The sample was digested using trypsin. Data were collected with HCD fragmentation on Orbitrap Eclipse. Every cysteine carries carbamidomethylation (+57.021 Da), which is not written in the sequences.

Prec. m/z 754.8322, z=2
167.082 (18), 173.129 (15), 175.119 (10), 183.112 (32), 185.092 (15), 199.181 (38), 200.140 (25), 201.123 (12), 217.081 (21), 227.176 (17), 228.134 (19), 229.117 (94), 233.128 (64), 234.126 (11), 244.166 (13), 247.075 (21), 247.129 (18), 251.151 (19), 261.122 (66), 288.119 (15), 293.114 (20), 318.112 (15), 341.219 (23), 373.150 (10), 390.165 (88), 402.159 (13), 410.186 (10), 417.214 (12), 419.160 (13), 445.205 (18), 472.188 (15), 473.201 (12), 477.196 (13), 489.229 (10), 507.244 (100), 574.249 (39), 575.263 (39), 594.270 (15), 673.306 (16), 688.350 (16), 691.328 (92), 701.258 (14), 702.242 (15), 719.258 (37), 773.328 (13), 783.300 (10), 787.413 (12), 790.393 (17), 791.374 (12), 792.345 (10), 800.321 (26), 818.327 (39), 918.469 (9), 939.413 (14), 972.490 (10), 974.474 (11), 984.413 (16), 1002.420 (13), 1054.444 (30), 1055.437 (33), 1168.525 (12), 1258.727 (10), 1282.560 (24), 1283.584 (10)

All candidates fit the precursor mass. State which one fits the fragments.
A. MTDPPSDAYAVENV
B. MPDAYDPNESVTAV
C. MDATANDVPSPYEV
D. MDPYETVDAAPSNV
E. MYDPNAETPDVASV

Best fit: C
Matching the b and y ions to the spectrum gives 0 for A, 0 for B, 12 for C, 2 for D and 1 for E.

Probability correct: 99%
What each peak is: y2-H2O 229.117, b2 247.075, y2 247.129, int. DAT 288.119, b3 318.112, int. PYE 390.165, int. TAND 402.159, y3 410.186, b4 419.160, int. PSPY 445.205, b5-H2O 472.188, int. SPYE 477.196, y4-H2O 489.229, y4 507.244, int. PSPYE 574.249, y5 594.270, y6-H2O 673.306, y6 691.328, b7-H2O 701.258, b7-NH3 702.242, b7 719.258, y7 790.393, b8-H2O 800.321, b8 818.327, b10-H2O 984.413, b10 1002.420